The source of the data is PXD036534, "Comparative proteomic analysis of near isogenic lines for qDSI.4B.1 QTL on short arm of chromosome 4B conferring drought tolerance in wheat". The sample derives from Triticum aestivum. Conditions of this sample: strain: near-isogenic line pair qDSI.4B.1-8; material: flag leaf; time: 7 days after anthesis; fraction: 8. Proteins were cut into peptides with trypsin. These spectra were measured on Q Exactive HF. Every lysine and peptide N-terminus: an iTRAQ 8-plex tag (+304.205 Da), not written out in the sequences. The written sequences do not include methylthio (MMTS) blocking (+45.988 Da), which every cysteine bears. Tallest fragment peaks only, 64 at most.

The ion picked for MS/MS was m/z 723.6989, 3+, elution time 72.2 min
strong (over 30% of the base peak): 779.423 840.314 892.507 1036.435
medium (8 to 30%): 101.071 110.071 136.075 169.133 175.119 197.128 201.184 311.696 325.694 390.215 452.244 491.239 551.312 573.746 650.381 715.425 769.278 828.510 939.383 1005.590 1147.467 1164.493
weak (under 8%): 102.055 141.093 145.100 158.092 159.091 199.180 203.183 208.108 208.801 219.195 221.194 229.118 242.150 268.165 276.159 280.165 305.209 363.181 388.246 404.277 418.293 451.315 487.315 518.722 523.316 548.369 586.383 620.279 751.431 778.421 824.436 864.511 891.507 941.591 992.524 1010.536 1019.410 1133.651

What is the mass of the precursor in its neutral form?
2168.075 Da, obtained as 3 × (m/z − 1.00728).

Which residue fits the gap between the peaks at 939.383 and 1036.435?
The difference is 97.052, which corresponds to proline (P), residue mass 97.053.

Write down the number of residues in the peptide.
It has 16 residues.

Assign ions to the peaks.
y1 (175.119), y3 (363.181), y4 (491.239), y5 (620.279), y6 (769.278), y7 (840.314), y8 (939.383), y9 (1036.435), y9++ (518.722), y10 (1164.493), b1 (452.244), b2 (551.312), b3 (650.381), b4 (779.423), b5 (892.507), b6 (1005.590), b7 (1133.651), y1-NH3 (158.092), y9-NH3 (1019.410), y10-NH3 (1147.467), y10-H2O++ (573.746), b2-CH4SO (487.315), b3-CH4SO (586.383), b4-CH4SO (715.425), b5-CH4SO (828.510), b6-CH4SO (941.591), a2 (523.316), a4 (751.431), a5 (864.511), internal PV-CO (169.133), internal PV (197.128), internal VE (229.118), internal IQ (242.150), internal PVA (268.165), Q immonium (101.071), E immonium (102.055)

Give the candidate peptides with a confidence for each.
M[Oxidation]VVELIQPVACEQGMR (99%)

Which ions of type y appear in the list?
y1, y3, y4, y5, y6, y7, y8, y9 and y10.

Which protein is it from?
Elongation factor Tu (CFC21_092695, A0A9R1LJ63), residues 435 to 450 (other genes whose proteins hold it: 2).

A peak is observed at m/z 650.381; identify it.
The m/z 650.381 peak is b3, meaning the first 3 residues (MVV), charge 1+.

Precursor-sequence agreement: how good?
The error is -0.9 ppm, given a calculated m/z of 723.6996.